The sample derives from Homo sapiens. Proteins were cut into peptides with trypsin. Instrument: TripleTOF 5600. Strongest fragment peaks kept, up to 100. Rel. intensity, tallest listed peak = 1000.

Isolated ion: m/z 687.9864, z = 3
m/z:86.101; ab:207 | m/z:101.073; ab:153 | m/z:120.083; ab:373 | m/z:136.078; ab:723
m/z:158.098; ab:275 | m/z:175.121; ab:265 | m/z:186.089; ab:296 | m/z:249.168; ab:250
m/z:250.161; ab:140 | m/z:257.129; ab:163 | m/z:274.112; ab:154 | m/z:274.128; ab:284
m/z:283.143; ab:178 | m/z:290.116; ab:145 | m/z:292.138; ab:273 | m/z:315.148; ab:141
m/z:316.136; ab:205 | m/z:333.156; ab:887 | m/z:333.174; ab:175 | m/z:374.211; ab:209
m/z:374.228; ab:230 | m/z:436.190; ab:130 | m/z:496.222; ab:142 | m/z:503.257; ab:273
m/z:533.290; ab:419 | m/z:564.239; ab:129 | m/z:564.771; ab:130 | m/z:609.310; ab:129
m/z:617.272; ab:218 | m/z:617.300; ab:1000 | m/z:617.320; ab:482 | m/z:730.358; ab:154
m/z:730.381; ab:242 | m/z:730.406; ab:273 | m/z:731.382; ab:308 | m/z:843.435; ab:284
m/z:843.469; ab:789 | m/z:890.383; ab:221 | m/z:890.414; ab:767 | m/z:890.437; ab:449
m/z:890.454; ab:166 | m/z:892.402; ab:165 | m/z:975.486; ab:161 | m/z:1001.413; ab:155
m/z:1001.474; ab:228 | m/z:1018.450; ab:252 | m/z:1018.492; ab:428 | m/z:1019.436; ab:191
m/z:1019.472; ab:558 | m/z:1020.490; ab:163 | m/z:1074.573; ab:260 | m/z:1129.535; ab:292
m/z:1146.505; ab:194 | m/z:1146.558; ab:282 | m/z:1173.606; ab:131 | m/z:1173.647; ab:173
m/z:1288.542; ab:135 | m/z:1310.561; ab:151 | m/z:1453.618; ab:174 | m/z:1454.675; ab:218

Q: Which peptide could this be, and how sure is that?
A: NAFYIGSYQQC(cam)INEAQR
Estimated probability: 99%
Lower-ranked matches: -

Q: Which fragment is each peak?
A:
120.083 Imm-F
136.078 Imm-Y
175.121 y1
186.089 b2
315.148 b3-H2O
333.156 b3
374.211 y3
496.222 b4
503.257 y4
564.771 y9-H2O^2
609.310 b5
617.300 y5
730.381 y6
890.414 y7
1018.492 y8